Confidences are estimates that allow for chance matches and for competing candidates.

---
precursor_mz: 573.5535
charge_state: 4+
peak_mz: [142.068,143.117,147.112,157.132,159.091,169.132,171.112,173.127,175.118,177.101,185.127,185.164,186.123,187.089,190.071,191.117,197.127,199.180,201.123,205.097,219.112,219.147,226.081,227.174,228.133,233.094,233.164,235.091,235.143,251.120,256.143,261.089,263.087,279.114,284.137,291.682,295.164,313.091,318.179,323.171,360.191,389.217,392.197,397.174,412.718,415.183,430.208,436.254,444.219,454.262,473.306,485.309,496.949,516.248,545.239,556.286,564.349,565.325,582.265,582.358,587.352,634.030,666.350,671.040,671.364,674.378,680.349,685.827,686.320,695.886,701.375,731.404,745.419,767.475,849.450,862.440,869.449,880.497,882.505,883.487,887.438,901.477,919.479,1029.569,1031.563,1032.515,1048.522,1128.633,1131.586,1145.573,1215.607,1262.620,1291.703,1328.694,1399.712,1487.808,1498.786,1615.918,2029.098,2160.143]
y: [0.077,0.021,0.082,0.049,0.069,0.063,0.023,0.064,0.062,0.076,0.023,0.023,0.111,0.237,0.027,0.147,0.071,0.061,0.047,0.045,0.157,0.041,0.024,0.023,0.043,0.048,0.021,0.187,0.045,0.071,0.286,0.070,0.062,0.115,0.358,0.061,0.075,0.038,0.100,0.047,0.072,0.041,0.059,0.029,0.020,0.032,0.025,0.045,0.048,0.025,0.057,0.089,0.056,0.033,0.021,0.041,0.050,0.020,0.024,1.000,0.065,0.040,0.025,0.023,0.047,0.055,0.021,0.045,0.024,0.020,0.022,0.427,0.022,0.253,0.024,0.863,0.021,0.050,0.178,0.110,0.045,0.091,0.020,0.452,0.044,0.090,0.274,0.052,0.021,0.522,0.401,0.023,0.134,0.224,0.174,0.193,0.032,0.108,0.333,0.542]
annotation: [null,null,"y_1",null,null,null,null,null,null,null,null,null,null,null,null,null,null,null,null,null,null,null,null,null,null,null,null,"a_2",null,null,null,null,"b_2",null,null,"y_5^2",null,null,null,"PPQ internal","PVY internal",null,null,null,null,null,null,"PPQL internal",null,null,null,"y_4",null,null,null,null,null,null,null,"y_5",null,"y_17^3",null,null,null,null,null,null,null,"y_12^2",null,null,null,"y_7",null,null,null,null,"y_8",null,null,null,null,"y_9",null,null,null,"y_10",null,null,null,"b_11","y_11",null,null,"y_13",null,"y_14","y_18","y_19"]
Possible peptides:
#1 MMENGIKPVYVFDGKPPQLK - confident
Modifications: none
Molecular formula: C105H167N25O28S2
Error: -0.2 ppm
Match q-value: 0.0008
Protein's organism: Homo sapiens
Observed mass: 2290.185 Da
Stretches of unproven order: N4-I6, G14-K15, P17-L19

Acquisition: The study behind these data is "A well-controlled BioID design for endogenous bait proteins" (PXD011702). Source organism: Homo sapiens. Protease for the digest: trypsin. The measurements were made on Q Exactive. The software merged each recognised isotope cluster into one peak at charge 1.